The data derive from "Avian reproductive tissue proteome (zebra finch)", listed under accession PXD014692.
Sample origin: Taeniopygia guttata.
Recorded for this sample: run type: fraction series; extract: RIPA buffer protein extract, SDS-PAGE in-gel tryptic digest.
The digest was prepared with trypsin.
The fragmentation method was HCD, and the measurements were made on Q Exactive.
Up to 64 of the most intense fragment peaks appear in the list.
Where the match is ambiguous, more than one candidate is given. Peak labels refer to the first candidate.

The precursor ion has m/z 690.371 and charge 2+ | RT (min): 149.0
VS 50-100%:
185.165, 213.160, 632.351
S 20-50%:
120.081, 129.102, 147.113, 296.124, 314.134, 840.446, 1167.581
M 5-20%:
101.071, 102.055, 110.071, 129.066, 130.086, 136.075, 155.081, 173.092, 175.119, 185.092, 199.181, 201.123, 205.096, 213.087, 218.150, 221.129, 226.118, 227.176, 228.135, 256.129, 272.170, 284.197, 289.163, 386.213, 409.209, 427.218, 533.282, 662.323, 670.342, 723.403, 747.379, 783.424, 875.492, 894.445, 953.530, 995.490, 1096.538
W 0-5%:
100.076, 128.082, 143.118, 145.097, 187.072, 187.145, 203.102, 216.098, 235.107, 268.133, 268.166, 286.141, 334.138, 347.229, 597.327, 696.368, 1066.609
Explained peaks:
175.12  y1
289.16  y3
632.35  y6
747.38  y7
894.45  y8
995.49  y9
1096.54  y10
1167.58  y11
213.16  b2
284.20  b3
185.17  a2
145.10  internal-AT-CO
155.08  internal-AT-H2O
173.09  internal-AT
185.09  internal-DP-CO
203.10  internal-TT
213.09  internal-DP
120.08  Imm-F
Rank 1: VLATTFDPFVGGR - 99%
Mods: none; Molecular formula: C64H98N16O18; Calculated mass: 1378.7245 Da; Backbone bonds with an ion: 8 of 12; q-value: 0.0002; Source protein: Heat shock 70 kDa protein 4L (H0YV26); Location: 222-234; Taxon: Taeniopygia guttata; Neutral mass: 1378.727 Da